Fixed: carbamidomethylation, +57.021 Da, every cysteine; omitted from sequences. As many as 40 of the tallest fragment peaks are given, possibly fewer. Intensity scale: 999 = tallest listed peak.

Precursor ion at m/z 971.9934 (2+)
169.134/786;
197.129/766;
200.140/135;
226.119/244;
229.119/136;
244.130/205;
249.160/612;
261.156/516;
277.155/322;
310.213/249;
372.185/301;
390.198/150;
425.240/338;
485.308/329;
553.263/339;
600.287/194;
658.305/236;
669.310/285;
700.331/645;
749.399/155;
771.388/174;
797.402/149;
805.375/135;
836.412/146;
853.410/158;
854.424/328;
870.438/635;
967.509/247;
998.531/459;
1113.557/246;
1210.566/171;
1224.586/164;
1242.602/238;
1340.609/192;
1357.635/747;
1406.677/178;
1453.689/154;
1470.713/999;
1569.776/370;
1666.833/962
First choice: IYPVLDEDKGIFYENK
Conf.: 99%
Molecular formula: C91H135N19O28
Theoretical neutral mass: 1941.9724 Da
Matched intensity: 80%
Protein: Uncharacterized protein (g.24524, A0A1B6FXI1)
Measured neutral mass: 1941.972 Da
Order taken from the database: I1-Y2, G10-I11, N15-K16
Interpreted peaks: 261.156 [y2], 390.198 [y3], 553.263 [y4], 700.331 [y5], 870.438 [y7], 998.531 [y8], 1113.557 [y9], 1242.602 [y10], 1357.635 [y11], 1470.713 [y12], 1569.776 [y13], 1666.833 [y14], 277.155 [b2], 244.130 [y2-NH3], 372.185 [y3-H2O], 853.410 [y7-NH3], 1224.586 [y10-H2O], 1340.609 [y11-NH3], 1453.689 [y12-NH3], 249.160 [a2], 169.134 [PV-CO internal], 197.129 [PV internal], 229.119 [LD internal], 310.213 [PVL internal], 425.240 [PVLD internal], 669.310 [PVLDED internal]

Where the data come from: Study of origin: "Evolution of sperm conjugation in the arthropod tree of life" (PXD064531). Experimental condition: organism: Cuerna striata; material: spermatostyles (pooled from several males); extract: SDS-PAGE gel slice, in-gel tryptic digest; fraction: gel slice 3. Digested with trypsin. MS instrument: Orbitrap Fusion Lumos.